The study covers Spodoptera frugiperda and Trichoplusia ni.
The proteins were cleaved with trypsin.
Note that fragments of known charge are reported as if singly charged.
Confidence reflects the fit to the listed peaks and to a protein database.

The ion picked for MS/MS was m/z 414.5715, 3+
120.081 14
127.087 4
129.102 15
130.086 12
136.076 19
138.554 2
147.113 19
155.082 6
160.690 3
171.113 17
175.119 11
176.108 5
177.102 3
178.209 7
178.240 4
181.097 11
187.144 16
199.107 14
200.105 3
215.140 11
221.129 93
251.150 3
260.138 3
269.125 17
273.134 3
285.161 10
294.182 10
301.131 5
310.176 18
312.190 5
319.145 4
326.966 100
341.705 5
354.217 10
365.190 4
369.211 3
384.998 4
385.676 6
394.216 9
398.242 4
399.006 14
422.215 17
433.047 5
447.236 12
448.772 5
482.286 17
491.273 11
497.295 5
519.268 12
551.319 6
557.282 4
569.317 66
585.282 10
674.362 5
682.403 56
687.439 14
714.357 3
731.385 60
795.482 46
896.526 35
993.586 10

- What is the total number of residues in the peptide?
  Residues: 11.

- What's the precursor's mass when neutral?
  1240.693 Da. Working: subtract the proton mass 1.00728 from the m/z, then multiply by 3.

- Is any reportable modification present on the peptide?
  No, nothing to report.

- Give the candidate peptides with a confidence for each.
  TFPTLISHGIR - 99%

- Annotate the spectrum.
  Imm-F: 120.08
int. GI: 171.11
y1: 175.12
int. PT-H2O: 181.10
int. TL-CO: 187.14
int. PT: 199.11
int. TL: 215.14
a2: 221.13
y5^2: 285.16
int. PTL-H2O: 294.18
int. PTL: 312.19
y6^2: 341.71
y7^2: 398.24
y8^2: 448.77
y4: 482.29
y9^2: 497.30
y5: 569.32
y6: 682.40
y7: 795.48
y8: 896.53
y9: 993.59